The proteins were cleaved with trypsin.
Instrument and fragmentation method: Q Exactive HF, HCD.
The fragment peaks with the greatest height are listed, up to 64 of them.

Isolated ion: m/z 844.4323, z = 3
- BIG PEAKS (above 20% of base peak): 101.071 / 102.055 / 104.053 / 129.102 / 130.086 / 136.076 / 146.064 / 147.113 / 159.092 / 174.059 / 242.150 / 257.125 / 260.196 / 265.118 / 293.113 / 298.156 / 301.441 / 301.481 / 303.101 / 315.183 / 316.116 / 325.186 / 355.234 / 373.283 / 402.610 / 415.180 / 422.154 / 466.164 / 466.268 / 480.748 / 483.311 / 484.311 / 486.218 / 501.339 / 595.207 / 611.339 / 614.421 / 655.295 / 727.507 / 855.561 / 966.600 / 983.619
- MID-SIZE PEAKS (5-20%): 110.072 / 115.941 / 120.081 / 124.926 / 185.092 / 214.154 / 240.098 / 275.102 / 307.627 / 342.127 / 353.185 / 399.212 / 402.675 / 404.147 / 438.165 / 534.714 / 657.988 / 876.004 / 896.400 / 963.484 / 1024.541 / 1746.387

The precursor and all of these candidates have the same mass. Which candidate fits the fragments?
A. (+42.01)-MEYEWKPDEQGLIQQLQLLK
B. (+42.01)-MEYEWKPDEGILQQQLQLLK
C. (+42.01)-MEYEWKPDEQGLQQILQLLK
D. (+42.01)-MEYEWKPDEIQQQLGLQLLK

(+42.01)-MEYEWKPDEQGLQQILQLLK, option C. Match counts for b and y ions: 11 for A, 10 for B, 13 for C and 10 for D.

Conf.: 0.99
Explained peaks: 101.071 immonium Q, 102.055 immonium E, 104.053 immonium M, 129.102 y1-H2O+, 130.086 y1-NH3+, 136.076 immonium Y, 146.064 a1+, 147.113 y1+, 159.092 immonium W, 174.059 b1+, 214.154 LQ-CO internal, 242.150 LQ internal, 257.125 QQ internal, 260.196 y2+, 265.118 EY-CO internal, 275.102 a2+, 293.113 EY internal, 303.101 b2+, 315.183 WK internal, 342.127 PDE internal, 355.234 QIL internal, 373.283 y3+, 404.147 EYE-H2O internal, 422.154 EYE internal, 438.165 a3+, 466.164 b3+, 484.311 y4-NH3+, 501.339 y4+, 595.207 b4+, 614.421 y5+, 727.507 y6+, 855.561 y7+, 876.004 y15++, 966.600 y8-NH3+, 983.619 y8+